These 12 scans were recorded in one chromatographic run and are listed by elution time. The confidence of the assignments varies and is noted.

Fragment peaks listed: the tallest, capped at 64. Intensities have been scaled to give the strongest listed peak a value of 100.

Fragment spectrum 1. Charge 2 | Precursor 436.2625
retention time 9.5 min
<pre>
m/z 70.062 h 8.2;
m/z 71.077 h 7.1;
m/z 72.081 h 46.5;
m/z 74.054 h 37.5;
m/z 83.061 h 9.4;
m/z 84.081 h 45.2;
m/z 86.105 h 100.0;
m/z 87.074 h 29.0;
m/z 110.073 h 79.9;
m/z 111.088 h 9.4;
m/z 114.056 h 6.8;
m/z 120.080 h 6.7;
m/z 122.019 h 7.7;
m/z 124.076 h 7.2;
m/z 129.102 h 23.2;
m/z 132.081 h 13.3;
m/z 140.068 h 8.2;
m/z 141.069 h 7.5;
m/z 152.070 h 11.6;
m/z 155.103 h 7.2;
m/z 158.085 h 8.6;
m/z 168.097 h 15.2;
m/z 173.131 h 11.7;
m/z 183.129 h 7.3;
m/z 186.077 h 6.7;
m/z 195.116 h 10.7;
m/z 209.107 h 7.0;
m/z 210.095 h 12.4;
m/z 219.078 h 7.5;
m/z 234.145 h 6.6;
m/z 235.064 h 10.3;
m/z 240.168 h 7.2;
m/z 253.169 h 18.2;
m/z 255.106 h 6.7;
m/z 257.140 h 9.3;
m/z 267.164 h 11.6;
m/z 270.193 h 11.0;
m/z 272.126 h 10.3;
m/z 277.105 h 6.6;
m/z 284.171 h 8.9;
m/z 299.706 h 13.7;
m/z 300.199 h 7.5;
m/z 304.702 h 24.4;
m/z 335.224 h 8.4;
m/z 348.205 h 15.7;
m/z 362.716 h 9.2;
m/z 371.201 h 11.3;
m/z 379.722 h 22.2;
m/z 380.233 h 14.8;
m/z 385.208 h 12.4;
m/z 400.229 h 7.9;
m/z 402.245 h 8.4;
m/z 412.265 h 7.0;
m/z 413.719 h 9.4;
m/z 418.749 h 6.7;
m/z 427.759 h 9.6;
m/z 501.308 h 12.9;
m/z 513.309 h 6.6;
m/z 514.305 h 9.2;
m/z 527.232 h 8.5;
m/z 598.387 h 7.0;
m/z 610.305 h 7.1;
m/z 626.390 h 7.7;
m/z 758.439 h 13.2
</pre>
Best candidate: unassigned
Precursor neutral mass: 870.510 Da

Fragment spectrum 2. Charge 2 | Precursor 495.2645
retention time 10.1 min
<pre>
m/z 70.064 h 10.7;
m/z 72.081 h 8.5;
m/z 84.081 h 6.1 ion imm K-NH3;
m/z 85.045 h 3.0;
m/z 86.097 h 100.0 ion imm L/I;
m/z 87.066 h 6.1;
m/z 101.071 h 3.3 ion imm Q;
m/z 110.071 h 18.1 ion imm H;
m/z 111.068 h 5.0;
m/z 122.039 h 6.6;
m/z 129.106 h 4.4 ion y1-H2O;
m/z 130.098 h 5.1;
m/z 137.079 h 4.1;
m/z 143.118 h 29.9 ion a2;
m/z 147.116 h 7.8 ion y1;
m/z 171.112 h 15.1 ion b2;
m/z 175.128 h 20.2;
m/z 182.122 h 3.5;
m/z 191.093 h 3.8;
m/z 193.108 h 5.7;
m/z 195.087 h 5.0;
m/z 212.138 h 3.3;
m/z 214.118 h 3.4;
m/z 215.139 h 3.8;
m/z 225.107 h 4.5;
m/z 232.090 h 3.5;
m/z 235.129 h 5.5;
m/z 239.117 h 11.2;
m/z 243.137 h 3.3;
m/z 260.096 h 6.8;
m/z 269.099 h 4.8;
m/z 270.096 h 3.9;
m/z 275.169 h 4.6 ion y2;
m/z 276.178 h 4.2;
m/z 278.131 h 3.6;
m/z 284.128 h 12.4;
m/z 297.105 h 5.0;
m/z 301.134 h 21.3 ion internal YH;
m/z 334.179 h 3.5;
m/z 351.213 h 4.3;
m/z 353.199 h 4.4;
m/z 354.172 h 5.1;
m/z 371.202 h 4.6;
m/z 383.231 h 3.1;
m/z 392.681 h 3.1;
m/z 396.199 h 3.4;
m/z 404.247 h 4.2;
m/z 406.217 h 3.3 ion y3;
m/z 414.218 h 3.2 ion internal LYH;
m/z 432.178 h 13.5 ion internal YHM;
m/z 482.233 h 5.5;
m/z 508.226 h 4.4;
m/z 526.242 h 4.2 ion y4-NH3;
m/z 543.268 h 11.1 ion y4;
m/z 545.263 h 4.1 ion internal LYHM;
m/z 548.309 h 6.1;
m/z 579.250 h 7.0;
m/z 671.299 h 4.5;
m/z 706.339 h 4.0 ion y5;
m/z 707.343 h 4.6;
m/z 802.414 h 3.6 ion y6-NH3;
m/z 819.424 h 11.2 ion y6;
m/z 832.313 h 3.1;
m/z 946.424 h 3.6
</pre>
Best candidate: GLLYHMQK
Assignment confidence: highly likely
Modified residues: none | Elemental formula: C45H72N12O11S | Calculated monoisotopic mass: 988.5164 Da | Mass error: -2.0 ppm | Share of listed intensity explained: 53% | Bond coverage: 6 of 7 | Precursor neutral mass: 988.514 Da | Order not fixed by the main ion series: G1-L2

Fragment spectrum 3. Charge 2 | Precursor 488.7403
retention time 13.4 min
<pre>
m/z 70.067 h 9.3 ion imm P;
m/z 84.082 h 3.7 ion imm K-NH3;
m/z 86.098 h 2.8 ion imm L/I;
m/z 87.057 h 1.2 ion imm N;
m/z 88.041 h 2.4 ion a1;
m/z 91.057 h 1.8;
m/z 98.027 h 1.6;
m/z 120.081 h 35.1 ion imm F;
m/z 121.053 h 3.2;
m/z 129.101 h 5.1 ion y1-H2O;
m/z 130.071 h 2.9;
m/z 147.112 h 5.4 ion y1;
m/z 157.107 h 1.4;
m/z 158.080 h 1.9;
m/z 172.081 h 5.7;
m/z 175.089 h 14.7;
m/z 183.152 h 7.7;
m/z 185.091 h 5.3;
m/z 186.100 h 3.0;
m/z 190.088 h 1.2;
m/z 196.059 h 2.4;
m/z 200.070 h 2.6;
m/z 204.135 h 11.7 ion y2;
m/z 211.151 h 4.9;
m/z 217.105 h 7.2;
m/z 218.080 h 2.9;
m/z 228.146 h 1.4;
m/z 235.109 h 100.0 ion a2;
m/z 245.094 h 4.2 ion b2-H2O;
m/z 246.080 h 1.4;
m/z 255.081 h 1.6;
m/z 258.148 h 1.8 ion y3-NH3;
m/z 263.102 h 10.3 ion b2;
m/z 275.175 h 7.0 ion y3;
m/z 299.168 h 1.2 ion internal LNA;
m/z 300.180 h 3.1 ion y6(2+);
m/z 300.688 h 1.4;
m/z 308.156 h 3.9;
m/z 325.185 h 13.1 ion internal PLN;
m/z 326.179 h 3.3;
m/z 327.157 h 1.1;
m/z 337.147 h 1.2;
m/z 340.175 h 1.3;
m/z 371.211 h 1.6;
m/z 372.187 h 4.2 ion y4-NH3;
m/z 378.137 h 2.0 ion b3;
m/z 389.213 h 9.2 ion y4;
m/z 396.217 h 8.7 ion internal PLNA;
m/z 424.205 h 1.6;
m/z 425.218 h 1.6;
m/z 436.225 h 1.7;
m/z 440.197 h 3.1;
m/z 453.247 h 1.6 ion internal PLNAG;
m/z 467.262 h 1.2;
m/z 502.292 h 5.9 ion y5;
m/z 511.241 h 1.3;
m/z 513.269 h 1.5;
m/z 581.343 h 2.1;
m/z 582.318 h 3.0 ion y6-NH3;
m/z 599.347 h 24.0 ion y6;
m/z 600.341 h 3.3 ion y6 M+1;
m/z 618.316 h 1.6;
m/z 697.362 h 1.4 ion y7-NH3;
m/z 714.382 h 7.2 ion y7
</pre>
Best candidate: DFDPLNAGK
Assignment confidence: highly likely
Modified residues: none | Elemental formula: C43H65N11O15 | Calculated monoisotopic mass: 975.4662 Da | Mass error: -0.1 ppm | Share of listed intensity explained: 73% | Bond coverage: 7 of 8 | Precursor neutral mass: 975.466 Da | Order not fixed by the main ion series: D1-F2

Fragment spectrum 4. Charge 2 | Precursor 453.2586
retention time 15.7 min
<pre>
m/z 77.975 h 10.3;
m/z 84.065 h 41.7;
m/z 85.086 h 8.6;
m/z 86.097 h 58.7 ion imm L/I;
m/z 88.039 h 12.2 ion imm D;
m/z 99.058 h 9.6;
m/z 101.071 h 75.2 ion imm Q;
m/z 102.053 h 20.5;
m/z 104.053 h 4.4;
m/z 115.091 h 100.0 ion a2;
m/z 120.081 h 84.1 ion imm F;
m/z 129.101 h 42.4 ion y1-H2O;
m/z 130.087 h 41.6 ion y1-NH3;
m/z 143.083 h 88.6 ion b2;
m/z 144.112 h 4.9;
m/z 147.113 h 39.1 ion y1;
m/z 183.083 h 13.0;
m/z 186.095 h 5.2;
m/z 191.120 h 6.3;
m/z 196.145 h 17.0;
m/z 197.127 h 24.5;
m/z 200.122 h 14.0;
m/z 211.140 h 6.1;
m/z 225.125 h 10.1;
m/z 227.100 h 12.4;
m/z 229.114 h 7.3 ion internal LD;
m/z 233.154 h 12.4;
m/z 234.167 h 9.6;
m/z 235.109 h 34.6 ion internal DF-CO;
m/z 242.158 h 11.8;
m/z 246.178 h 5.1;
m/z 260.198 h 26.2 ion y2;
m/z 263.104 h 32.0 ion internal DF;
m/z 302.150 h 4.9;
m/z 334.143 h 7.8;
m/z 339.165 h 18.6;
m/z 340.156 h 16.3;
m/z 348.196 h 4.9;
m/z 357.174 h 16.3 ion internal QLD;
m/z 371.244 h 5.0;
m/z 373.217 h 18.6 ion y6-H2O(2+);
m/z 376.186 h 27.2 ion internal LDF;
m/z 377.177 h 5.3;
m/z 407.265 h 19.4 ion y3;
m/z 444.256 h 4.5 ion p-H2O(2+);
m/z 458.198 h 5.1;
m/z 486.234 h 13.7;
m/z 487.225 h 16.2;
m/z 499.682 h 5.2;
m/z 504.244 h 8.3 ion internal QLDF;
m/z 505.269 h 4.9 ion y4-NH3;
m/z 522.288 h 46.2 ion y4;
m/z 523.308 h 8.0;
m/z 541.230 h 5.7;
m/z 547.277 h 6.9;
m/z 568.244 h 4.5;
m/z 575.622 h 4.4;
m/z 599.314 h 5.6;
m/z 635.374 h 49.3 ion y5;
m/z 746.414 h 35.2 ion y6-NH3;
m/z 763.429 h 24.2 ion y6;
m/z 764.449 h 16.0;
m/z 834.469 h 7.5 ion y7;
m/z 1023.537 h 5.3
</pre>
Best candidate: AAQLDFLK
Assignment confidence: almost certain
Modified residues: none | Elemental formula: C42H68N10O12 | Calculated monoisotopic mass: 904.5018 Da | Mass error: +0.9 ppm | Share of listed intensity explained: 69% | Bond coverage: 7 of 7 | Precursor neutral mass: 904.503 Da | Order not fixed by the main ion series: none

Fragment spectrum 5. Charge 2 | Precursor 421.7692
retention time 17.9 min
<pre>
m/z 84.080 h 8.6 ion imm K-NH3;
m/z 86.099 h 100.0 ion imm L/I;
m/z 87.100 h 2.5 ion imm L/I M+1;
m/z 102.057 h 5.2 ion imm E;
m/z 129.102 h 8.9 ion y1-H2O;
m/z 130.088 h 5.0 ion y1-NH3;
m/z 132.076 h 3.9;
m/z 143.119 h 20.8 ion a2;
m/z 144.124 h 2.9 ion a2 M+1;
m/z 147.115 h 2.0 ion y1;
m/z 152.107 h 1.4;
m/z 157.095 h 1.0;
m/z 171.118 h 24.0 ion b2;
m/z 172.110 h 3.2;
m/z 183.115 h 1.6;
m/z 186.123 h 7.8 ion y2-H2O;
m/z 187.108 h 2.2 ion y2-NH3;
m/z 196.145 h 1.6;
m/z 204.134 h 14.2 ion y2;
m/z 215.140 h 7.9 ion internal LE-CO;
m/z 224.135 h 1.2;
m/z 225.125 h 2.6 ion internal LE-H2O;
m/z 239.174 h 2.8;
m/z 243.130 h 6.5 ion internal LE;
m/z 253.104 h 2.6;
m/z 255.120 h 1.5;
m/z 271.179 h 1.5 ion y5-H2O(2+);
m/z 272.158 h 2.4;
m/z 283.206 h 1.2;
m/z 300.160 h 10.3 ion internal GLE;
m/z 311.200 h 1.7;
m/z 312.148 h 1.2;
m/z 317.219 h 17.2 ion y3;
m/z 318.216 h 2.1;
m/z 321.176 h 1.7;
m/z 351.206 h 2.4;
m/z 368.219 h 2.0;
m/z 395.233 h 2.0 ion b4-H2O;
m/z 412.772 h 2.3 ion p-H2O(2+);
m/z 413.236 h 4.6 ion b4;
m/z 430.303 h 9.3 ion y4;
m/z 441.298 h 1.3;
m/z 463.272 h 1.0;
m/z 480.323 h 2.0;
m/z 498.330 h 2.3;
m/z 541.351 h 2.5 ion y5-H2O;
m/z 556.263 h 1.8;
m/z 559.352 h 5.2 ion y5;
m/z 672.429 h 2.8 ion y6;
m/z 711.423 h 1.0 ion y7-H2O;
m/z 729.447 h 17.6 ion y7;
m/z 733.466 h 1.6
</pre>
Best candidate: IGLELLGK
Assignment confidence: almost certain
Modified residues: none | Elemental formula: C39H71N9O11 | Calculated monoisotopic mass: 841.5273 Da | Mass error: -4.1 ppm | Share of listed intensity explained: 87% | Bond coverage: 7 of 7 | Precursor neutral mass: 841.524 Da | Order not fixed by the main ion series: none

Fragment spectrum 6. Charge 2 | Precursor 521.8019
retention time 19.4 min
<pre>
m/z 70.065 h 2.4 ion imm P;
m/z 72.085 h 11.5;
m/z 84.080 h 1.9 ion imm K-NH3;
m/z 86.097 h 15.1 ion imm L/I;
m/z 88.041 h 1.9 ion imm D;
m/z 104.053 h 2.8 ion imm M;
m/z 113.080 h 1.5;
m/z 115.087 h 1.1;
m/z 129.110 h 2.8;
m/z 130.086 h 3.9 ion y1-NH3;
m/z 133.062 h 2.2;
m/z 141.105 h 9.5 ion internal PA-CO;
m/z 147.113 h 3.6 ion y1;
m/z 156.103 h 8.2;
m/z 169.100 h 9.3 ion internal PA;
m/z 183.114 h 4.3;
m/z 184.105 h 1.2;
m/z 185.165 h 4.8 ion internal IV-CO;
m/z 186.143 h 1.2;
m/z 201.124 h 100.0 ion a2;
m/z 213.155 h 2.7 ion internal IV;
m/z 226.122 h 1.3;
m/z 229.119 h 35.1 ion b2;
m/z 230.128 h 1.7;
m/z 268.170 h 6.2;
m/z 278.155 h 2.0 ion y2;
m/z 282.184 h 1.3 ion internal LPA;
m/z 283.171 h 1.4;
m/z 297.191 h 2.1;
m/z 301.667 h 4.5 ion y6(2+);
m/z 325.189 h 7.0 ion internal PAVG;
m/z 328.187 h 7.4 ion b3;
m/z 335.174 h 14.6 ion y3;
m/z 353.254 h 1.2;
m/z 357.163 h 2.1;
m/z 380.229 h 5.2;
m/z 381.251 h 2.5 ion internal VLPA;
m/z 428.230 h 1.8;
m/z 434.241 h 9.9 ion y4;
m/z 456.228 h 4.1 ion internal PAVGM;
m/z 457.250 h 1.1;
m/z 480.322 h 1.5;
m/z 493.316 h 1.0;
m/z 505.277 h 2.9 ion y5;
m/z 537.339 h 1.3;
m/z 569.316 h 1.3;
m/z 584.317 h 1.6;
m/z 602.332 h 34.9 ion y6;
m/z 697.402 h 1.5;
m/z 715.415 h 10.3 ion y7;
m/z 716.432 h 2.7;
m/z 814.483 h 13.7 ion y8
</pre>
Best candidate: DIVLPAVGMK
Assignment confidence: almost certain
Modified residues: none | Elemental formula: C47H83N11O13S | Calculated monoisotopic mass: 1041.5893 Da | Mass error: -0.0 ppm | Share of listed intensity explained: 82% | Bond coverage: 8 of 9 | Precursor neutral mass: 1041.589 Da | Order not fixed by the main ion series: D1-I2

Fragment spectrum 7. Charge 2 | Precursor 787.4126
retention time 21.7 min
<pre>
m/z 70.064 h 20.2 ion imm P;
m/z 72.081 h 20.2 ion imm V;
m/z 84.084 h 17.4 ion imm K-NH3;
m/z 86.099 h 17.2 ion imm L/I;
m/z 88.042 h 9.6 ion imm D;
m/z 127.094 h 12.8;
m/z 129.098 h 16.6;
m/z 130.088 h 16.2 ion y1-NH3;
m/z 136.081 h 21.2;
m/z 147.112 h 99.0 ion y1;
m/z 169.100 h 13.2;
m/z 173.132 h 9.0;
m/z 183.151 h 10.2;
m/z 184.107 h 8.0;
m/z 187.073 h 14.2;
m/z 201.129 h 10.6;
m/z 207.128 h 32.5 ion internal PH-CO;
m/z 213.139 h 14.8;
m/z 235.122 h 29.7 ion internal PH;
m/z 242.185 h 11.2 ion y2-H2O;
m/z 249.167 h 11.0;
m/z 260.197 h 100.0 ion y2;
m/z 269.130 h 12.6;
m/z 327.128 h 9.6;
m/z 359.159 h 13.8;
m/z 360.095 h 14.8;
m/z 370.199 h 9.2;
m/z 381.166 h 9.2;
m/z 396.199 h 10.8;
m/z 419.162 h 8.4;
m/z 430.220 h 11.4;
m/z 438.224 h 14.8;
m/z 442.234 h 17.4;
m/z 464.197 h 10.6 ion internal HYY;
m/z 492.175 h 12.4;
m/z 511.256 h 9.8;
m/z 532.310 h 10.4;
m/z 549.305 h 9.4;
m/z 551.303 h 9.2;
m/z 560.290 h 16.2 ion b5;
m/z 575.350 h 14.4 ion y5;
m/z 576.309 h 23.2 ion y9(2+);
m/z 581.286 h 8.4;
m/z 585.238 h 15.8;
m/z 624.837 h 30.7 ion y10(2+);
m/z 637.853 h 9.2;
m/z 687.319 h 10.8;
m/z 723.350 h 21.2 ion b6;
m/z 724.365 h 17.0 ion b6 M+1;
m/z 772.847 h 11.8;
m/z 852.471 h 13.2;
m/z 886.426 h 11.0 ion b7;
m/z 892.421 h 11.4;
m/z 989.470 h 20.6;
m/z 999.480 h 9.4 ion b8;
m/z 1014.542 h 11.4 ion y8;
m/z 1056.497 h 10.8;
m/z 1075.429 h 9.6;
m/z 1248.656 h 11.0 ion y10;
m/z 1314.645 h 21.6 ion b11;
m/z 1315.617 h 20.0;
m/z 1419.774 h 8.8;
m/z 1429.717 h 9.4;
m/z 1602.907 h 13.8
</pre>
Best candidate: (-17.03)-QTIPHYYLTVDIK
Assignment confidence: highly likely
Modified residues: cyclisation to pyroglutamate on the N-terminus | Elemental formula: C75H112N16O21 | Calculated monoisotopic mass: 1572.8188 Da | Mass error: -5.2 ppm | Share of listed intensity explained: 53% | Bond coverage: 8 of 12 | Precursor neutral mass: 1572.811 Da | Order not fixed by the main ion series: Q1-I3, T9-D11

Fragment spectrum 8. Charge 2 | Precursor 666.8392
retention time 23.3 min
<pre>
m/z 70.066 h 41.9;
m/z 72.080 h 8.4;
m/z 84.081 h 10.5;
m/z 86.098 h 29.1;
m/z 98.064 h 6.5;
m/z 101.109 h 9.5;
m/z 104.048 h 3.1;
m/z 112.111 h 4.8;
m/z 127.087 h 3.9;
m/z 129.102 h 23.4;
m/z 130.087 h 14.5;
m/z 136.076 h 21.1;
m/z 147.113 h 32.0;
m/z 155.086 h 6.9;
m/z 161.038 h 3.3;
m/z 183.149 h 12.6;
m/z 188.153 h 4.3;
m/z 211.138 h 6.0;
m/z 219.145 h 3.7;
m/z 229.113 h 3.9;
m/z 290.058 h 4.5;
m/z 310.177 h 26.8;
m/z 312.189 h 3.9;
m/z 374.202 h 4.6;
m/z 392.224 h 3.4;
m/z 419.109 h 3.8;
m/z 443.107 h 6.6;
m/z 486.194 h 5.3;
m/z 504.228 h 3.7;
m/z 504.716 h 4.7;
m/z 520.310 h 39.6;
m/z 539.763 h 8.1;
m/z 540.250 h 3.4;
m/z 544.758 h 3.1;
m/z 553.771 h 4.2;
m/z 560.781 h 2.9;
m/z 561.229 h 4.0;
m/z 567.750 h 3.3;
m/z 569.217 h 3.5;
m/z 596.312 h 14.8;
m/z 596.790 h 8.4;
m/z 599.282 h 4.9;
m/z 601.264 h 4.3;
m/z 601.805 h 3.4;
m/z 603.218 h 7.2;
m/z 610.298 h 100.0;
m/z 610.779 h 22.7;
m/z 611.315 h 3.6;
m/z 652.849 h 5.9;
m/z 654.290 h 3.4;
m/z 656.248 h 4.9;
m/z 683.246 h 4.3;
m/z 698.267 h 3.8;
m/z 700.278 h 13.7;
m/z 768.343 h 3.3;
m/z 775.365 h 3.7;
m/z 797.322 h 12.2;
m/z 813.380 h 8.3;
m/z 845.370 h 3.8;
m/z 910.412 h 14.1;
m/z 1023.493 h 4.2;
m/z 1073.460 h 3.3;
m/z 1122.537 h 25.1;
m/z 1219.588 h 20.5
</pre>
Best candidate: no peptide assigned
Precursor neutral mass: 1331.664 Da

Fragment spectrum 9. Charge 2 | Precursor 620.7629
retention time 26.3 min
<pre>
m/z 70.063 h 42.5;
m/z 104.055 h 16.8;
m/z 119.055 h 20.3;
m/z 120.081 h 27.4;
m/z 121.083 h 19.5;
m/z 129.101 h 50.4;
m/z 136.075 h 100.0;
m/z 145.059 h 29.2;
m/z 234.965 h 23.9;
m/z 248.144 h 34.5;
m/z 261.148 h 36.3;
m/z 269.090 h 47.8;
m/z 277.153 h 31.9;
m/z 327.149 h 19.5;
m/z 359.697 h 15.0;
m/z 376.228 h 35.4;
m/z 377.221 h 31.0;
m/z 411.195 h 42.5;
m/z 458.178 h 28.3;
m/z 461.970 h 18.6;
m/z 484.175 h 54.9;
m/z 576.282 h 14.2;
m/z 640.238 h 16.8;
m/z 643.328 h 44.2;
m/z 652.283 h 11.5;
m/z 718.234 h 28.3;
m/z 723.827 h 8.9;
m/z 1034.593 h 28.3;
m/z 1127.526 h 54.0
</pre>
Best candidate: no peptide assigned
Precursor neutral mass: 1239.511 Da

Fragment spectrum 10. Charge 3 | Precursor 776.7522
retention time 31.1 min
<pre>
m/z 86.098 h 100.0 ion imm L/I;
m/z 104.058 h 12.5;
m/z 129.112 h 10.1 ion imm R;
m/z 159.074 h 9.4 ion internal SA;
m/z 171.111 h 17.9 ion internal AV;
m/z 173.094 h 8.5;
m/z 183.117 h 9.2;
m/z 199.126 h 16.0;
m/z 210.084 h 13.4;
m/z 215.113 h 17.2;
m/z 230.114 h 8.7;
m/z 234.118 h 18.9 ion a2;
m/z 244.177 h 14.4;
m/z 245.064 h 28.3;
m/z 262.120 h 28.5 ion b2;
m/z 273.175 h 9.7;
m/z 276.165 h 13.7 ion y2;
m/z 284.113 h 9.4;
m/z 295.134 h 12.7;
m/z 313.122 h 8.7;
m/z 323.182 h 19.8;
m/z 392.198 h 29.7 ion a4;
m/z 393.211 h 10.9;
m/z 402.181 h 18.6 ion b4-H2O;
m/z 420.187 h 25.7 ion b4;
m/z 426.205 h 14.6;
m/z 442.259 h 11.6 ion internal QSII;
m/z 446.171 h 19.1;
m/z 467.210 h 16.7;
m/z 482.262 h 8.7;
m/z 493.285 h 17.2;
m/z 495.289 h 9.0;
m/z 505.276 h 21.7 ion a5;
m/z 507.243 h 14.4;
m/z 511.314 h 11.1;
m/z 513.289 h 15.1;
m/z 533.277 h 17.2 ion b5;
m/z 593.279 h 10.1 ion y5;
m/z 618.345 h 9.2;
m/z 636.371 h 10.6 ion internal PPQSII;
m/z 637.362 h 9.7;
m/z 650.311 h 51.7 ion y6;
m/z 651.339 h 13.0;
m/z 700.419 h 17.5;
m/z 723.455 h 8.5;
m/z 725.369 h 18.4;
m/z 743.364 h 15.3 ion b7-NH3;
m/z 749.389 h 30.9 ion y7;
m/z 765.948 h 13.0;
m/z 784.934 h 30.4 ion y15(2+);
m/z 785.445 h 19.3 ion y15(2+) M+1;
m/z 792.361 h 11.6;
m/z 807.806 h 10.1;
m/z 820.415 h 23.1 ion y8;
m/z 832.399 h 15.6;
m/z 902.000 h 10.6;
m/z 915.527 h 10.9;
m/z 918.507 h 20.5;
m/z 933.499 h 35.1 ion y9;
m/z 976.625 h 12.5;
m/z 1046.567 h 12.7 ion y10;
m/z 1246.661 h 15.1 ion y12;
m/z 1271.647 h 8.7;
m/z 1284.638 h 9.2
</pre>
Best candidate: NFSAIINPPQSIILAVGSTETR
Assignment confidence: almost certain
Modified residues: none | Elemental formula: C103H170N28O33 | Calculated monoisotopic mass: 2327.2485 Da | Mass error: -5.9 ppm | Share of listed intensity explained: 52% | Bond coverage: 12 of 21 | Precursor neutral mass: 2327.235 Da | Order not fixed by the main ion series: N1-F2, S3-A4, I6-N7, P8-Q10, S11-I12, S18-E20, T21-R22

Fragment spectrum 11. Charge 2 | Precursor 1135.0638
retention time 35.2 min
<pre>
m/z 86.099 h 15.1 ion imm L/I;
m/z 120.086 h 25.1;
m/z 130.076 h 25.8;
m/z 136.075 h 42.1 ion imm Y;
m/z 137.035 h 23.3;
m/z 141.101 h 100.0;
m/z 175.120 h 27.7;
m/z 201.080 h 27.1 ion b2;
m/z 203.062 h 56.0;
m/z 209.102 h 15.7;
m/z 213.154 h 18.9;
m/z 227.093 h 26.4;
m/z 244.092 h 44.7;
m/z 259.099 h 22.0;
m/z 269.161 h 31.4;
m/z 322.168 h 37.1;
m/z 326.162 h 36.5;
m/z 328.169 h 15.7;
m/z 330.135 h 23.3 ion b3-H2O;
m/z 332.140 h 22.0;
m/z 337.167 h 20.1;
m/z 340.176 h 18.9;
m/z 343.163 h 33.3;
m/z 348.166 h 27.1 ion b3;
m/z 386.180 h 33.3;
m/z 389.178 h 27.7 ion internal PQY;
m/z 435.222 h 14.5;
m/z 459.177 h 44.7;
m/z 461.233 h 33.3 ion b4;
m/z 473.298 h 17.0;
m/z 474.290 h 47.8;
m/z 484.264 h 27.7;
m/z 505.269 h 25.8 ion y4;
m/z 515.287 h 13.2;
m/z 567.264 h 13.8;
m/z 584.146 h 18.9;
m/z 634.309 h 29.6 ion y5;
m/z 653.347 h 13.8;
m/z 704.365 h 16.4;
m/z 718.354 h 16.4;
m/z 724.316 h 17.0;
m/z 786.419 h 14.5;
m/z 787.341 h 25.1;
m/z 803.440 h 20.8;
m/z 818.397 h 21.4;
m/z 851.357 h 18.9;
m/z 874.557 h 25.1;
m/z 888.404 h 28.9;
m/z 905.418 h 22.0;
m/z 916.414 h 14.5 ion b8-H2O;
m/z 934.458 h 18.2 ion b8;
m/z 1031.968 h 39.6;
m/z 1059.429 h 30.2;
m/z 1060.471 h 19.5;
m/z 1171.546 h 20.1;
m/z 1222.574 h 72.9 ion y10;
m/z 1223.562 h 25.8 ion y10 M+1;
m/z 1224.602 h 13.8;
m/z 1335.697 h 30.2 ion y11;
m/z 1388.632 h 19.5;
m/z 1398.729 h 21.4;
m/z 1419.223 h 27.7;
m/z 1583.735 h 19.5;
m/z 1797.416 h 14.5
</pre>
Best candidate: EAFIMDQVLPQYLSEWATK
Assignment confidence: highly likely
Modified residues: none | Elemental formula: C105H157N23O31S | Calculated monoisotopic mass: 2268.1137 Da | Mass error: -0.3 ppm | Share of listed intensity explained: 24% | Bond coverage: 7 of 18 | Precursor neutral mass: 2268.113 Da | Order not fixed by the main ion series: E1-A2, M5-V8, P10-S14, W16-K19

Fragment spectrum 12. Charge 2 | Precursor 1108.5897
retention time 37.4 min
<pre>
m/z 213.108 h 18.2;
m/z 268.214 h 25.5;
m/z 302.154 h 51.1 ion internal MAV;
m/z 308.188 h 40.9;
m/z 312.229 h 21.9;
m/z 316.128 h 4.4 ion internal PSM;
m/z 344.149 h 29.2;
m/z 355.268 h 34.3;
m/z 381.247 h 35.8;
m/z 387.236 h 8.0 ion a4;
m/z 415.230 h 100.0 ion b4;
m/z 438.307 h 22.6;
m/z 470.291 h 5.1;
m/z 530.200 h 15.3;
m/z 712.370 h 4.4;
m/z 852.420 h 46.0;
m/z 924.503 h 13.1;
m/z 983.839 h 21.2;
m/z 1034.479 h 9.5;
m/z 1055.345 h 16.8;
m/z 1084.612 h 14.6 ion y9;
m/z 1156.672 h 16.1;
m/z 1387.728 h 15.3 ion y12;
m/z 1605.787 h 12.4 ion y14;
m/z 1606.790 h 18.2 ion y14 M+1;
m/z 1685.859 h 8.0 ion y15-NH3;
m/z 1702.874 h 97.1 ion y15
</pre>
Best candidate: VLMAVPSMTMAPIIMNVIER
Assignment confidence: highly likely
Modified residues: none | Elemental formula: C97H170N24O26S4 | Calculated monoisotopic mass: 2215.1601 Da | Mass error: +2.1 ppm | Share of listed intensity explained: 47% | Bond coverage: 5 of 19 | Precursor neutral mass: 2215.165 Da | Order not fixed by the main ion series: V1-A4, S7-M8, T9-A11, P12-R20

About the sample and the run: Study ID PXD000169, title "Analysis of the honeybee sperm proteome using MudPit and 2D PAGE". Organism: Apis mellifera. The study catalogues the proteins of honeybee sperm. Sperm was separated from seminal fluid of pooled ejaculates from sexually mature males and analysed by 2D PAGE with LC-MS of spots and by gel-free MudPIT. Sample conditions: material: sperm; time: adult male, 2-3 weeks after emergence; method: MudPIT, strong cation exchange then C18, Agilent QTOF. Digestion was done with trypsin.